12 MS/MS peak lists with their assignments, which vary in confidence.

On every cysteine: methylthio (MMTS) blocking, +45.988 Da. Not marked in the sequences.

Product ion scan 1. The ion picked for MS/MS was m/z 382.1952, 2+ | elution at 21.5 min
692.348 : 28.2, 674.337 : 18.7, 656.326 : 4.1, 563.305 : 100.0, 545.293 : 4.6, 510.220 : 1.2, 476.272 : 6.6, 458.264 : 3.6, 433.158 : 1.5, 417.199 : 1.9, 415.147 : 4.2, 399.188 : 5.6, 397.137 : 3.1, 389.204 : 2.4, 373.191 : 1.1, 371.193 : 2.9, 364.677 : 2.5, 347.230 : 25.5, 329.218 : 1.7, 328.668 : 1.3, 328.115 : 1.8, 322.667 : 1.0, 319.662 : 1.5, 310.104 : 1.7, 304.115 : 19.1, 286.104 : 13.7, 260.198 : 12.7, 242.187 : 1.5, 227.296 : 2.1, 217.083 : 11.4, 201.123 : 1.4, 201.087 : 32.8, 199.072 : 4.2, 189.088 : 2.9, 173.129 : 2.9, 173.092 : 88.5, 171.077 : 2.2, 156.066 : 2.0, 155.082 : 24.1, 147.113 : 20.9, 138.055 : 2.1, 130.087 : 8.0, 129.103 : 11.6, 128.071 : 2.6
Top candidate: AESESLK, probability 0.98
Calculated monoisotopic mass: 762.3759 Da
Intensity explained: 86%
Measured neutral mass: 762.376 Da
Identified fragments:
129.103,y1-H2O
130.087,y1-NH3
147.113,y1
173.092,a2
173.129,SL-CO internal
189.088,ES-CO internal
199.072,ES-H2O internal
201.087,b2
201.123,SL internal
217.083,ES internal
242.187,y2-H2O
260.198,y2
286.104,SES-H2O internal
304.115,SES internal
329.218,y3-H2O
347.230,y3
373.191,precursor-H2O²⁺
417.199,SESL internal
433.158,ESES internal
458.264,y4-H2O
476.272,y4
545.293,y5-H2O
563.305,y5
674.337,y6-H2O
692.348,y6

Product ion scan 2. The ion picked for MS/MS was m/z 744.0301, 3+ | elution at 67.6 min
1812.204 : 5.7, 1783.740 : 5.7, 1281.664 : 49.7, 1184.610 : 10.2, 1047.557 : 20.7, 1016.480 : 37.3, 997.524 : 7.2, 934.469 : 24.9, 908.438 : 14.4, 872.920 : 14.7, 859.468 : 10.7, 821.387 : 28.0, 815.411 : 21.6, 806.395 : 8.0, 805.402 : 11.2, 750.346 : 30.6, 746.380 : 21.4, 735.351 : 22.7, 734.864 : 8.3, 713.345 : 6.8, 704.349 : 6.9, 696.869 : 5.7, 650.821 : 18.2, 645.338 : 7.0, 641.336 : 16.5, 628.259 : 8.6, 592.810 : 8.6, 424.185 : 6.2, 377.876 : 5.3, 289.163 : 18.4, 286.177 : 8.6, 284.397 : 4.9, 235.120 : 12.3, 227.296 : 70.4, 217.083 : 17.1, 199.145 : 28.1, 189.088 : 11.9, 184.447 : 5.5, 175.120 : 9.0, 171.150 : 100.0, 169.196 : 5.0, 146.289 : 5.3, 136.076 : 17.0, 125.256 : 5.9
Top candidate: unassigned
Measured neutral mass: 2229.068 Da

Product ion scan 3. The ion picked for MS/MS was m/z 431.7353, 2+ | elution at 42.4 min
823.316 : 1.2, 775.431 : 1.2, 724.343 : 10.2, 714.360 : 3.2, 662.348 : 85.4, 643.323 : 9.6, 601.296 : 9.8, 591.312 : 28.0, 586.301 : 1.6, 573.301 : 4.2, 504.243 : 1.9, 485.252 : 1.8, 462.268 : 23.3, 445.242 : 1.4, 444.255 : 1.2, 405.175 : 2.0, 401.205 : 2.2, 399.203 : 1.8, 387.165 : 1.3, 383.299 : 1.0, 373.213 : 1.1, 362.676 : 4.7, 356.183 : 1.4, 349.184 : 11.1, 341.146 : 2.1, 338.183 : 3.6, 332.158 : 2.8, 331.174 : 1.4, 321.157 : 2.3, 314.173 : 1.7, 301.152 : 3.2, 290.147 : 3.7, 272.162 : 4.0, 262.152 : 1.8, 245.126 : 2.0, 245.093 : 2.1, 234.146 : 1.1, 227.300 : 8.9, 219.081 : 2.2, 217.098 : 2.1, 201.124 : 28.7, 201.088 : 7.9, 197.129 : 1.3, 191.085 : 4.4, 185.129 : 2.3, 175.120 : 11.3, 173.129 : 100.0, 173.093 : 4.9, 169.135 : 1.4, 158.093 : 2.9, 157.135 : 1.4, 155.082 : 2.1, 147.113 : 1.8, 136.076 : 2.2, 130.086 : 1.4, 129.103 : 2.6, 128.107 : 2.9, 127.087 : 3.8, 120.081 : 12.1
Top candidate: SLADTLSR, probability 0.75
Measured neutral mass: 861.456 Da
Identified fragments:
157.135,LA-CO internal
158.093,y1-NH3
173.129,a2
175.120,y1
185.129,LA internal
201.124,b2
245.126,y2-NH3
262.152,y2
272.162,b3
401.205,LADT internal
573.301,y5-H2O
591.312,y5
662.348,y6
775.431,y7

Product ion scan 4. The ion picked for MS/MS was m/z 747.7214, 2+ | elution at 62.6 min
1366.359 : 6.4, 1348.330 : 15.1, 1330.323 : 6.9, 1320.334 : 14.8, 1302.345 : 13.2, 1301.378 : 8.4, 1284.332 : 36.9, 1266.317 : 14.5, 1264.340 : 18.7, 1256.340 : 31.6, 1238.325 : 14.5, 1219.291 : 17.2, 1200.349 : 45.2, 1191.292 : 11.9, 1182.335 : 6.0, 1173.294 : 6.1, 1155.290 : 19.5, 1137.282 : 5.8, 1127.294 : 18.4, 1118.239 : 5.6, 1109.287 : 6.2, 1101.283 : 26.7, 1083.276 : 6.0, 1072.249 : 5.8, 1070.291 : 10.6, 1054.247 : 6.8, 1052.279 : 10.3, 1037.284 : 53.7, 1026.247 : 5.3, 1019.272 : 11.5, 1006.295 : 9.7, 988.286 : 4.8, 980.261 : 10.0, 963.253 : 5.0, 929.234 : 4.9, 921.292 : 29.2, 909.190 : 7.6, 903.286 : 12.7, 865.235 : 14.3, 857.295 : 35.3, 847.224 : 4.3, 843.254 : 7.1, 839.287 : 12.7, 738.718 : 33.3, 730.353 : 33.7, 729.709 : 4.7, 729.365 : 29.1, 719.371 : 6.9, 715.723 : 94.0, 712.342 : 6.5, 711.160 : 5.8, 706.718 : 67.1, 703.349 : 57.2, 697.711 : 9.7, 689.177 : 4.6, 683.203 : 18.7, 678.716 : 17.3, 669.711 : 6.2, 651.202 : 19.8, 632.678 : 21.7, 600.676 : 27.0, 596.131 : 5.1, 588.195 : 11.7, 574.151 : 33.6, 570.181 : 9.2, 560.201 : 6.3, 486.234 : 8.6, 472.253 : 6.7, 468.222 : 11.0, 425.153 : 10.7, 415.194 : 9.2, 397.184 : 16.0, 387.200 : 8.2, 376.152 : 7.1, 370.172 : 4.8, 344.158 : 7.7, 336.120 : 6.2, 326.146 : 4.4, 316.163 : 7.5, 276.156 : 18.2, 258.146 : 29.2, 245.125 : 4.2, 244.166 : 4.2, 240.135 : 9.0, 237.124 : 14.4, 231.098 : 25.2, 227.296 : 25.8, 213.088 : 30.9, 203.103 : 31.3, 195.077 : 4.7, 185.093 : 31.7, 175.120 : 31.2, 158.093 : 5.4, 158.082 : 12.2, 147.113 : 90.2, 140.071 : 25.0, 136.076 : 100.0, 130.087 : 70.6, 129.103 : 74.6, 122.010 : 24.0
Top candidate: not identified
Measured neutral mass: 1493.428 Da

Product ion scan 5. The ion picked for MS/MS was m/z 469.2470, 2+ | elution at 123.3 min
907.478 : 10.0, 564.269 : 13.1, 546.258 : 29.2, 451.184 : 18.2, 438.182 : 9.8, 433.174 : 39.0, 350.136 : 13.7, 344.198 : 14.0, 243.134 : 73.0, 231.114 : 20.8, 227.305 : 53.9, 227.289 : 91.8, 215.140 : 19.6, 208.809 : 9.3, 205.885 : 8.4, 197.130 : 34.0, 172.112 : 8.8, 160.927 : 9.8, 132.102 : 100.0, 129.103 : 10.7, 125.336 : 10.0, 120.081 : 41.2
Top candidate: unknown
Measured neutral mass: 936.479 Da

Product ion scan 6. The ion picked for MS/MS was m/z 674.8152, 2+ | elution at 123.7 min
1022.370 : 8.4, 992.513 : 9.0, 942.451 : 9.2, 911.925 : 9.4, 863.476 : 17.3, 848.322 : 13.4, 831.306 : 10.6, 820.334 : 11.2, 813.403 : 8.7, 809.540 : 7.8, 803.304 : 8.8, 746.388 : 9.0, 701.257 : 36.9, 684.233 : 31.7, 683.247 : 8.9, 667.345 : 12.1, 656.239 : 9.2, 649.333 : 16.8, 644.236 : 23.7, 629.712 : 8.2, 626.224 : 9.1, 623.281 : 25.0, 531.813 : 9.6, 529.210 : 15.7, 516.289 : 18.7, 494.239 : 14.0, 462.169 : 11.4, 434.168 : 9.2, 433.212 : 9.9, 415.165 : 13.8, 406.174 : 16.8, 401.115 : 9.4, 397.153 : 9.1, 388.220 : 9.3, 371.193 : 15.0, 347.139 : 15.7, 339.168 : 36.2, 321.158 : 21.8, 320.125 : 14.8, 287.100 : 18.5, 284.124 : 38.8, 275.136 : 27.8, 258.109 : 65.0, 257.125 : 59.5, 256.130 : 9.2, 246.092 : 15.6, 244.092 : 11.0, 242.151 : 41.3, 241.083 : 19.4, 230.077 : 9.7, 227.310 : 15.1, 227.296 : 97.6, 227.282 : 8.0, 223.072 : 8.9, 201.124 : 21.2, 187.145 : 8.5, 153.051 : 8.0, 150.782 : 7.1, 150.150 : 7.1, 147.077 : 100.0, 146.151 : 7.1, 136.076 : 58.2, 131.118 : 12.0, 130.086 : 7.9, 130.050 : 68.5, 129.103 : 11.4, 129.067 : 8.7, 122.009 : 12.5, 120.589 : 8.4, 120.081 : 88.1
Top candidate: no reliable match
Measured neutral mass: 1347.616 Da

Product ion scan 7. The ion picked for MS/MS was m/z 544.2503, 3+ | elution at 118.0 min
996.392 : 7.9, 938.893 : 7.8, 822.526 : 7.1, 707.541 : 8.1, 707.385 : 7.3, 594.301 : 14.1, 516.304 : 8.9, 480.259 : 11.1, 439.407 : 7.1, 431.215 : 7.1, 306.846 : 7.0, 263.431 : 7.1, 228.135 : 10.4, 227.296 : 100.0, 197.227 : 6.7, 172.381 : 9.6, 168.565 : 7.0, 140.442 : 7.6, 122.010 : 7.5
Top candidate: NLSEIMSCLNYAAR, probability 0.90
Calculated monoisotopic mass: 1629.7313 Da
Intensity explained: 17%
Measured neutral mass: 1629.729 Da
Identified fragments:
228.135,b2
480.259,y4
594.301,y5
707.385,y6

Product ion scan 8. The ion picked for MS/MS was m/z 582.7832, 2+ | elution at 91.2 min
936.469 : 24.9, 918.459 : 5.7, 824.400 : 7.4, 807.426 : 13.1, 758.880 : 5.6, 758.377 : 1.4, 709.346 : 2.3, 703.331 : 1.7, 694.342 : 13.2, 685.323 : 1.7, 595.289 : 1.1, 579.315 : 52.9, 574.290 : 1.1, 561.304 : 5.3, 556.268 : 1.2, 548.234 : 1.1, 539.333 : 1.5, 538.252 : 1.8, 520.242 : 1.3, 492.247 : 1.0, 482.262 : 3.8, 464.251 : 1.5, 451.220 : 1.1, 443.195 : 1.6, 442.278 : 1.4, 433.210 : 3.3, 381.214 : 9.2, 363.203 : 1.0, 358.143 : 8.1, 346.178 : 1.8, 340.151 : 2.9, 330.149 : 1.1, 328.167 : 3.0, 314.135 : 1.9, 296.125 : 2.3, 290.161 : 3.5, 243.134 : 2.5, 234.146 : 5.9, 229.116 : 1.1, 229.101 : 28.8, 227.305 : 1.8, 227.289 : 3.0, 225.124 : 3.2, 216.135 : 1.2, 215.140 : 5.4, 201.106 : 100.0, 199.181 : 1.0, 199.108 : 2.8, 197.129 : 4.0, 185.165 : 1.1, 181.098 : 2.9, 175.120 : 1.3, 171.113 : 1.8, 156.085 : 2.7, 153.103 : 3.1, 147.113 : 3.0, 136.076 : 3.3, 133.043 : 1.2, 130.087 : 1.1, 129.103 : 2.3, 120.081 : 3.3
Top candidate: unassigned
Measured neutral mass: 1163.552 Da

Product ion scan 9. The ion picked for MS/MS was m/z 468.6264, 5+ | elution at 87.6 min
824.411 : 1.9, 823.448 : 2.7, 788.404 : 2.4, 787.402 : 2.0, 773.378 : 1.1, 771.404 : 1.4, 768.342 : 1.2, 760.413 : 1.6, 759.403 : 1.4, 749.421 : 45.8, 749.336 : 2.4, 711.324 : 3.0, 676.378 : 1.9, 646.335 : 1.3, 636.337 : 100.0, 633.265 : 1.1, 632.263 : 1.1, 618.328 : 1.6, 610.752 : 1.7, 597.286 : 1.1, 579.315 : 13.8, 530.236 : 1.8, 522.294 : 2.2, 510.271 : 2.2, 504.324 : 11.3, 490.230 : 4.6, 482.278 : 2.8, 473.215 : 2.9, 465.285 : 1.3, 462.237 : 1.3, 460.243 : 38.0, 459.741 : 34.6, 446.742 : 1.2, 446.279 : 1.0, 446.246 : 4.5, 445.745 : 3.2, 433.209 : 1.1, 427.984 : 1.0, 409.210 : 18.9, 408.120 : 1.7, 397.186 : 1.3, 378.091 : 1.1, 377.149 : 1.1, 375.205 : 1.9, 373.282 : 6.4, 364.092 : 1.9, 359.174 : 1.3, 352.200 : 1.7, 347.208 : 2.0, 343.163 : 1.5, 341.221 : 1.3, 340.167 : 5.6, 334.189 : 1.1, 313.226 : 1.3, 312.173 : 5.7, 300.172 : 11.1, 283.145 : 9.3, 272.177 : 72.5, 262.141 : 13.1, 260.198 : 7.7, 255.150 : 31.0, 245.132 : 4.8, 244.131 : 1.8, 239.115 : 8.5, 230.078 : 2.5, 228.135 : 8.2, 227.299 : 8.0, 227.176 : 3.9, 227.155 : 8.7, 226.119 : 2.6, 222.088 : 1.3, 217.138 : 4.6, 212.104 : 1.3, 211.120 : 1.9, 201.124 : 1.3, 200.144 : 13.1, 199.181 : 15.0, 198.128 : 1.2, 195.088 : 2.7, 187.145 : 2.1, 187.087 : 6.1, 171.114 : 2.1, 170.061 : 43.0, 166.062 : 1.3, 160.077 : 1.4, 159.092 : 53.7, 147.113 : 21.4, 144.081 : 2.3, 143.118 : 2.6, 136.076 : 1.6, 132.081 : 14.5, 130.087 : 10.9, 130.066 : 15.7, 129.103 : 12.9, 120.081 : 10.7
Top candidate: unidentified
Measured neutral mass: 2338.096 Da

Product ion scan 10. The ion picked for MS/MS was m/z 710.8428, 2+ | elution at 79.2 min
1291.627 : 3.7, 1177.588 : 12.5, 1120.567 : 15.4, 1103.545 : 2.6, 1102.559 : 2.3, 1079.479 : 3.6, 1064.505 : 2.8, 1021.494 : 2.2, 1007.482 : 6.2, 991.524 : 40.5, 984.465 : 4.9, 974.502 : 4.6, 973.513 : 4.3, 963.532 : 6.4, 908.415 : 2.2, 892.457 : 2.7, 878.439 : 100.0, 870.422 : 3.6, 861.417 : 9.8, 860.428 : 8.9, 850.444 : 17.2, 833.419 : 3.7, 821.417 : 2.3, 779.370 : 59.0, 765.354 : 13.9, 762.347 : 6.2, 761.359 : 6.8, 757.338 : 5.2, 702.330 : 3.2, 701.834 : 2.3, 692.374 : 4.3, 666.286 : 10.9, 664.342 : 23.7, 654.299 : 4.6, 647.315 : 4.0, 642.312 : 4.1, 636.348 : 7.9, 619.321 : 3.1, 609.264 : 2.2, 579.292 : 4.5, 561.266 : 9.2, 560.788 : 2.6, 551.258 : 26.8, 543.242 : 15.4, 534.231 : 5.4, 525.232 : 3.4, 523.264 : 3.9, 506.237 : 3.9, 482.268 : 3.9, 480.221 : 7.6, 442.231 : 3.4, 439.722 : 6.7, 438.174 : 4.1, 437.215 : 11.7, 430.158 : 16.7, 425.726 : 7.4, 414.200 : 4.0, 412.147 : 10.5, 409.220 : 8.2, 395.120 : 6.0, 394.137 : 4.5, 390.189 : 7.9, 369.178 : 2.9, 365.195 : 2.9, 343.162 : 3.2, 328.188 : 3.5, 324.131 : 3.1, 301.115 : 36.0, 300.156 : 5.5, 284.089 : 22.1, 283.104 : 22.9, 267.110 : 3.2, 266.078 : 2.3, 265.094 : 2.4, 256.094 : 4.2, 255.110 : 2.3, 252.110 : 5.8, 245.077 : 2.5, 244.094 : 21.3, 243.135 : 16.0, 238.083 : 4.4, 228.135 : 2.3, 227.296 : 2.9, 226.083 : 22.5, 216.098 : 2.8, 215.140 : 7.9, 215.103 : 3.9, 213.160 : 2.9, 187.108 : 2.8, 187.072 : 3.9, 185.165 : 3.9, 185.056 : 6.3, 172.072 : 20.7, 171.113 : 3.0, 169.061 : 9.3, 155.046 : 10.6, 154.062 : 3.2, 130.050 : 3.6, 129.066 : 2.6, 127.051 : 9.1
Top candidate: no confident match
Measured neutral mass: 1419.671 Da

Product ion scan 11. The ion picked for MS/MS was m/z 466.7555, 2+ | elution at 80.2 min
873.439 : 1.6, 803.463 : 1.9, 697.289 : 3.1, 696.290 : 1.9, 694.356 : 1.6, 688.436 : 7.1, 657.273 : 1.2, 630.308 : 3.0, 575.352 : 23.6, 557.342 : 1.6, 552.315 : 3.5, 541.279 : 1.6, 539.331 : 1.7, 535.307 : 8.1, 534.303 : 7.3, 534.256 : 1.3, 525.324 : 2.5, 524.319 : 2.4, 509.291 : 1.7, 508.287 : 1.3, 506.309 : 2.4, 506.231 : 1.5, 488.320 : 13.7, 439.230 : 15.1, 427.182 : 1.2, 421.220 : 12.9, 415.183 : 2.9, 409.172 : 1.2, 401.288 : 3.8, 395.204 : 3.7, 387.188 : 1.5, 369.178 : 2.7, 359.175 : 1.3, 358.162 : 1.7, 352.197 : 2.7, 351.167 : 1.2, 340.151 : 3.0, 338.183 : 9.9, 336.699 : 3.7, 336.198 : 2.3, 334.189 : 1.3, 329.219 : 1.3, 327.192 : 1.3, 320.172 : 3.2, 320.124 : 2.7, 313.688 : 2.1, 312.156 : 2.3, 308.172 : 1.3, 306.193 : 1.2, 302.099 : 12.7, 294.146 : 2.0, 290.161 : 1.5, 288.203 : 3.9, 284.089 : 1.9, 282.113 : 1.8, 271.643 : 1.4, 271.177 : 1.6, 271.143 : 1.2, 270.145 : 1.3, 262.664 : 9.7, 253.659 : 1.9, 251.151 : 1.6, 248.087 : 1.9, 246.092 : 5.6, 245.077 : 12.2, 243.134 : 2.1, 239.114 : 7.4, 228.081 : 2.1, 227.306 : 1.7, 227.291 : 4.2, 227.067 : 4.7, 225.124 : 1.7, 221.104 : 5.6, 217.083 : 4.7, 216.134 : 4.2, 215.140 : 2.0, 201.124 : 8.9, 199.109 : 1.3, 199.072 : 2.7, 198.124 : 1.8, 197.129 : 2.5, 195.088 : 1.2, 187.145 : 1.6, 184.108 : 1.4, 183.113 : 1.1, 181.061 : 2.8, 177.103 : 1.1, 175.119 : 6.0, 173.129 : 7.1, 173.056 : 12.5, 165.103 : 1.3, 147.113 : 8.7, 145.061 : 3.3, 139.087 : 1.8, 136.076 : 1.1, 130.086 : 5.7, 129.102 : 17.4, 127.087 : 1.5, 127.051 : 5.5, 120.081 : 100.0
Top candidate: EDLSSLLR, probability 0.99
Calculated monoisotopic mass: 931.4975 Da
Intensity explained: 19%
Measured neutral mass: 931.496 Da
Identified fragments:
175.119,y1
217.083,a2
227.067,b2-H2O
245.077,b2
271.177,y2-NH3
288.203,y2
340.151,b3-H2O
358.162,b3
401.288,y3
427.182,b4-H2O
488.320,y4
557.342,y5-H2O
575.352,y5
688.436,y6
803.463,y7

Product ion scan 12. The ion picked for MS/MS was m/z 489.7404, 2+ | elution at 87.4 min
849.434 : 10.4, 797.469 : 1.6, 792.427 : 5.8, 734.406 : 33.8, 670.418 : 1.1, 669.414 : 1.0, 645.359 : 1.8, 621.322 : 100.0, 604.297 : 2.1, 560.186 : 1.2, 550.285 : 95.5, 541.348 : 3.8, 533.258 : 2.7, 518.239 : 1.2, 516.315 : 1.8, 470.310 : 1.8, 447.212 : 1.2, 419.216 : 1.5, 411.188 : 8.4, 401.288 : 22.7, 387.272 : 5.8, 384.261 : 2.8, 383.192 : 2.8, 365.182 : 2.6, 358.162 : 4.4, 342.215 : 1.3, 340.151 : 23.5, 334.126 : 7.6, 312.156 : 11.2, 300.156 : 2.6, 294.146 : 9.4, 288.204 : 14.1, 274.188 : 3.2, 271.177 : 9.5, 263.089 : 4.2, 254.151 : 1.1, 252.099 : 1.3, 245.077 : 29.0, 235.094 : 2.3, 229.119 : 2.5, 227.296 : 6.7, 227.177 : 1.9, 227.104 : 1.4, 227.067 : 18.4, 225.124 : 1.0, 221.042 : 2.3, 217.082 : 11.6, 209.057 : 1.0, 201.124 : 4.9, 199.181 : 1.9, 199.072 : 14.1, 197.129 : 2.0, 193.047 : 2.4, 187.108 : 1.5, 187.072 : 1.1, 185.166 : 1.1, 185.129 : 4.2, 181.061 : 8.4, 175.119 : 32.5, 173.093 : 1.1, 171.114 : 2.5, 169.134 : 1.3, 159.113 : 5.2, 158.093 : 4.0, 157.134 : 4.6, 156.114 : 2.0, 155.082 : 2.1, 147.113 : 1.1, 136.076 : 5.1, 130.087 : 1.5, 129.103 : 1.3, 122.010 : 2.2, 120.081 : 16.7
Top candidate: no peptide assigned
Measured neutral mass: 977.466 Da

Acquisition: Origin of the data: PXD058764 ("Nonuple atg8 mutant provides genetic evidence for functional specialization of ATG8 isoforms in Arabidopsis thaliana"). The material is from Arabidopsis thaliana. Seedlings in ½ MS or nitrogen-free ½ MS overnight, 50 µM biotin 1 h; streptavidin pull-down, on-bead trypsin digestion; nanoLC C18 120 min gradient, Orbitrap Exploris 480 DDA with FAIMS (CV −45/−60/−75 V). The sample: strain: Col-0; material: seedlings, 7-day-old; extract: streptavidin pull-down of biotinylated proteins, on-bead trypsin digest. For digestion, trypsin was used. Instrument and fragmentation method: Orbitrap Exploris 480, HCD.